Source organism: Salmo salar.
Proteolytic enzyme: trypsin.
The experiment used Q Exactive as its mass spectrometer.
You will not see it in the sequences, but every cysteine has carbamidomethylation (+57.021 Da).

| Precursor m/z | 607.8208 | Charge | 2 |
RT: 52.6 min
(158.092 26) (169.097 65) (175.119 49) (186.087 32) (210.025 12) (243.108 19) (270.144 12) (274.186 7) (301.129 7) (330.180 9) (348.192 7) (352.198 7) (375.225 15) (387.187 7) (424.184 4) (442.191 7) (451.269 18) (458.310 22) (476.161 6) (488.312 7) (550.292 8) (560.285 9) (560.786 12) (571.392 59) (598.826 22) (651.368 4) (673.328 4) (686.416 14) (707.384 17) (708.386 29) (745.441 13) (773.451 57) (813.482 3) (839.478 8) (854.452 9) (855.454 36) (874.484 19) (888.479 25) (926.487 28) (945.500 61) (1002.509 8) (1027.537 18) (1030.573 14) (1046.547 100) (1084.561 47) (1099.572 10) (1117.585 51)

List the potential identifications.
PATGDSDIALVR [secure]

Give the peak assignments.
y1-NH3 158.092
b2 169.097
y1 175.119
b3 270.144
y2 274.186
int(SDIA) 387.187
b5-H2O 424.184
b5 442.191
y4 458.310
y11-H2O 2+ 550.292
y5 571.392
y6 686.416
y7 773.451
y8 888.479
y9 945.500
y10 1046.547
y11-H2O 1099.572
y11 1117.585

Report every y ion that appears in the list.
y1, y2, y4, y5, y6, y7, y8, y9, y10 and y11.

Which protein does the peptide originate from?
Coagulation factor VIIi (f7i, A0ABM3D8P3), residues 270 to 281.